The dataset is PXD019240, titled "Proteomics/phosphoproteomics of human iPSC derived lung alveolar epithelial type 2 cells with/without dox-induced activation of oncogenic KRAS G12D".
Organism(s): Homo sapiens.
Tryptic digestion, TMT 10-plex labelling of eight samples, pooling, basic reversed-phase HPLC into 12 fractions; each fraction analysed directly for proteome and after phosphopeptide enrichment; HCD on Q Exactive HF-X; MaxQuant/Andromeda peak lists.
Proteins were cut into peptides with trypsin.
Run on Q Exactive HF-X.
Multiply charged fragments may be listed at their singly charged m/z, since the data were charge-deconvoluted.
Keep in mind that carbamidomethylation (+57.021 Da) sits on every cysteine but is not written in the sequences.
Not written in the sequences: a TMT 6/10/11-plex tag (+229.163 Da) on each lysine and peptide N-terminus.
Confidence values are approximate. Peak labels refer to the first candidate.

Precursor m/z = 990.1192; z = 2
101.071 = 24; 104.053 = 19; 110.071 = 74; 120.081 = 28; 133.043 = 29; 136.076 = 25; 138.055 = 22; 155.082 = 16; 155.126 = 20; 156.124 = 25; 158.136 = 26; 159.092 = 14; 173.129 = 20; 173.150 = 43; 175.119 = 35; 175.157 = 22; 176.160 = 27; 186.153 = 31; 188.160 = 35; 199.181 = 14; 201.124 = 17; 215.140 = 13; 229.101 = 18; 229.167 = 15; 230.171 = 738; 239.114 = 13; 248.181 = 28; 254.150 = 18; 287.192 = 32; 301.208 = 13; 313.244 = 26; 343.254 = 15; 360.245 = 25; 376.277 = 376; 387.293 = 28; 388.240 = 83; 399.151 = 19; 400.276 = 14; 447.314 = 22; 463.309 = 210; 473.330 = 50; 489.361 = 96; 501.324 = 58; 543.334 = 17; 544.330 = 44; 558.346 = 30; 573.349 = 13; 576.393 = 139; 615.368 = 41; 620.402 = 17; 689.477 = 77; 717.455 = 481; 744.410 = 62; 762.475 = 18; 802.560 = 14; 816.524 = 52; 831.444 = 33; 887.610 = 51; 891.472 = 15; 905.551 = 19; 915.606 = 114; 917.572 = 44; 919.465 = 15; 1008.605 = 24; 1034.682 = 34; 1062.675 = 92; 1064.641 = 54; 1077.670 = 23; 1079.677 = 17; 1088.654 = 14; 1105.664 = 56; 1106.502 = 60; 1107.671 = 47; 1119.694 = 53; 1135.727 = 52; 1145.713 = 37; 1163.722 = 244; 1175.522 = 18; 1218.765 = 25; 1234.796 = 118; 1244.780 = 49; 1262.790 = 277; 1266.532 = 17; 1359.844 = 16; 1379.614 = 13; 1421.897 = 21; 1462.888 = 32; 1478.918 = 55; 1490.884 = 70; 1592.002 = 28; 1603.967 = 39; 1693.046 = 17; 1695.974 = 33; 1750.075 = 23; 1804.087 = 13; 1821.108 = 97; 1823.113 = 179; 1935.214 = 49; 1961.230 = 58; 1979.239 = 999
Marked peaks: 376.277: y1 +K, 489.361: y2 +L, 620.402: y3 +M, 717.455: y4 +P, 816.524: y5 +V, 917.572: y6 +T, 1064.641: y7 +F, 1421.897: y8 +K, 1478.918: y9 +G, 1592.002: y10 +L, 1693.046: y11 +T, 287.192: b1 +G, 388.240: b2 +T, 501.324: b3 +L, 558.346: b4 +G, 915.606: b5 +K, 1062.675: b6 +F, 1163.722: b7 +T, 1262.790: b8 +V, 1359.844: b9 +P, 1490.884: b10 +M, 1603.967: b11 +L, 1145.713: b7-H2O, 1244.780: b8-H2O, 360.245: a2, 473.330: a3, 887.610: a5, 1034.682: a6, 1135.727: a7, 1234.796: a8, 1462.888: a10, 1979.239: prec, 104.053: M immonium, 120.081: F immonium, 230.171: tag ion
Top candidate: GTLGKFTVPMLK
Chance of being right: 0.99
Lower-ranked matches: none
PTMs: only the fixed ones
Molecular formula: C84[13C]12H162N17[15N]3O21S
Mass error: -1.0 ppm
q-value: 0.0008
Species: Homo sapiens
Precursor neutral mass: 1978.224 Da
Order taken from the database: none